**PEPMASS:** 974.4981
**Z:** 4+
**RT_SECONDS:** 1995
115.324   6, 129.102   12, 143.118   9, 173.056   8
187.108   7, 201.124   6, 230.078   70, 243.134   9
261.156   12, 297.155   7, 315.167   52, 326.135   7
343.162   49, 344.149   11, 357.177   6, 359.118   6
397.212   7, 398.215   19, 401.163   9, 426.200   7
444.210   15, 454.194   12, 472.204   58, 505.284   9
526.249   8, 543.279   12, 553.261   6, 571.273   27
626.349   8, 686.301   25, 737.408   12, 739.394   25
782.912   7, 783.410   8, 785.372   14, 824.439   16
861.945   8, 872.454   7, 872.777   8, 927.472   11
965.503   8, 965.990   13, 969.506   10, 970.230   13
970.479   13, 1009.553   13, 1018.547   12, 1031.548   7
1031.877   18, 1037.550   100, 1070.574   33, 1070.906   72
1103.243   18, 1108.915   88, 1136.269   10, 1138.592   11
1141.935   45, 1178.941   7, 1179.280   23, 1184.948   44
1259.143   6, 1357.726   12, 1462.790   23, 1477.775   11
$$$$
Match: DGGIEVDVGEPIVVYRETIMGTSPEIEGKSPNKHNK
P(correct): 0.99
Chemical formula: C168H272N46O58S; Monoisotopic mass: 3893.9469 Da; Precursor error: +4.2 ppm; Bond coverage: 22 of 35; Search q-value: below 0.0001; Organism: Methanococcus maripaludis
Interpreted peaks: {"261.156": "y2", "398.215": "y3", "737.408": "y6", "824.439": "y7", "1009.553": "y9", "505.284": "y9++", "1138.592": "y10", "626.349": "y11++", "1477.775": "y13", "739.394": "y13++", "782.912": "y14++", "861.945": "y16++", "927.472": "y17++", "872.454": "y23+++", "1357.726": "y24++", "1462.790": "y26++", "1018.547": "y27+++", "1037.550": "y28+++", "1070.574": "y29+++", "1108.915": "y30+++", "1141.935": "y31+++", "1184.948": "y32+++", "173.056": "b2", "230.078": "b3", "343.162": "b4", "472.204": "b5", "571.273": "b6", "686.301": "b7", "785.372": "b8", "129.102": "y1-H2O", "454.194": "b5-H2O", "553.261": "b6-H2O", "315.167": "a4", "444.210": "a5", "543.279": "a6", "970.230": "precursor-NH3++++", "243.134": "internal IE", "326.135": "internal EVD-H2O", "344.149": "internal EVD", "357.177": "internal GGIE", "397.212": "internal GEPI", "526.249": "internal PEIEG", "783.410": "y14++ 13C", "970.479": "precursor-NH3++++ 13C", "1070.906": "y29+++ 13C"}

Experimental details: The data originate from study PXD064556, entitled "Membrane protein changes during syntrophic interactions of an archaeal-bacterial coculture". The study covers Nitratidesulfovibrio vulgaris str. Hildenborough and Methanococcus maripaludis S2. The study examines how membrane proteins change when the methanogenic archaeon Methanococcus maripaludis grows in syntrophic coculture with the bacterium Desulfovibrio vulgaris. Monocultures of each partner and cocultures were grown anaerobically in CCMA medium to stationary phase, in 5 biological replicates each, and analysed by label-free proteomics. The digesting enzyme was trypsin. Measured on Orbitrap Exploris 480 (HCD).